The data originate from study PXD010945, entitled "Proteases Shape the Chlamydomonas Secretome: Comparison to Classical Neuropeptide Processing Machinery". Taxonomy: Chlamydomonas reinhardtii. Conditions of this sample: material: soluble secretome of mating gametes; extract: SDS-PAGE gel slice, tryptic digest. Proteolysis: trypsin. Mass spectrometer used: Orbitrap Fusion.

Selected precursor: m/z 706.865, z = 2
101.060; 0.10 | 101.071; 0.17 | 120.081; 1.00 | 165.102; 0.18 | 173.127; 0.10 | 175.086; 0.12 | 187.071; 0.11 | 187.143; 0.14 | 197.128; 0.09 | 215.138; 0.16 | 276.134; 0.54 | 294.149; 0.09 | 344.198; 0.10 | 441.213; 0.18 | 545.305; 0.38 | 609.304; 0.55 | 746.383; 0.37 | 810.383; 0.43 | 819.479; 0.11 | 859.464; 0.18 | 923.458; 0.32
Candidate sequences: {"LTFQLSNPAFM[+15.9949]K": "99%"}
Modifications: oxidation on M11
Molecular formula: C65H101N15O18S
Calculated mass: 1411.7170 Da
Explained intensity: 87%
Bonds covered: 6 of 11
Protein's organism: Chlamydomonas reinhardtii
Neutral mass: 1411.715 Da
Order taken from the database: L1-T2, F3-Q4, S6-N7, P8-A9, M11-K12
Fragment ions: 120.081 [F immonium] | 609.304 [y5] | 276.134 [y2-H2O] | 810.383 [y7] | 545.305 [y5-CH4SO] | 746.383 [y7-CH4SO] | 923.458 [y8] | 859.464 [y8-CH4SO] | 441.213 [y3] | 101.071 [Q immonium] | 215.138 [b2] | 187.143 [a2] | 344.198 [b3-H2O] | 294.149 [y2] | 197.128 [b2-H2O]